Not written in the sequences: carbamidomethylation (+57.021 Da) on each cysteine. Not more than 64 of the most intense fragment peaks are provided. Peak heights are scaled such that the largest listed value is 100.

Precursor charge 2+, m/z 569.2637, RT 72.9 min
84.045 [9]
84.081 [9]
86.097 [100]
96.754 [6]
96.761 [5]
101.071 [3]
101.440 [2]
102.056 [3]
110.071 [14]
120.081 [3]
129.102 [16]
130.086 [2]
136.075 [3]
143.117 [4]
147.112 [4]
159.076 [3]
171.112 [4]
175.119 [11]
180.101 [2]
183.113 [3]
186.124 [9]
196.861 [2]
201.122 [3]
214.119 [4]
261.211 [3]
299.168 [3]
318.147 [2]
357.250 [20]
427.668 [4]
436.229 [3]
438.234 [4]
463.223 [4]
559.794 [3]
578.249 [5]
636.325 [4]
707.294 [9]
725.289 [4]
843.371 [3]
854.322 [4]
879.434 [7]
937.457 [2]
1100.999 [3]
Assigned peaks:
175.119  y1
463.223  y4
578.249  y5
707.294  y6
854.322  y7
427.668  y7²⁺
171.112  b2
143.117  a2
318.147  int. GIM(ox)
84.045  immonium E-H2O
86.097  immonium L/I
102.056  immonium E
Candidate: LGIM(ox)EDSSNR (prob. 99%)
Mods: oxidation on M4 | Formula: C44H76N14O19S | Calculated monoisotopic mass: 1136.5132 Da | Precursor error: -0.3 ppm | Source protein: Heat shock protein 90 (TRIADDRAFT_34310, B3SE50)

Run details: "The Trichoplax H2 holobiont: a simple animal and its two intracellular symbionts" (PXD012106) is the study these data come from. Sample organism: Trichoplax sp. H2. Conditions of this sample: material: whole animals. Protein digestion was performed with trypsin. Measured on Q Exactive (HCD).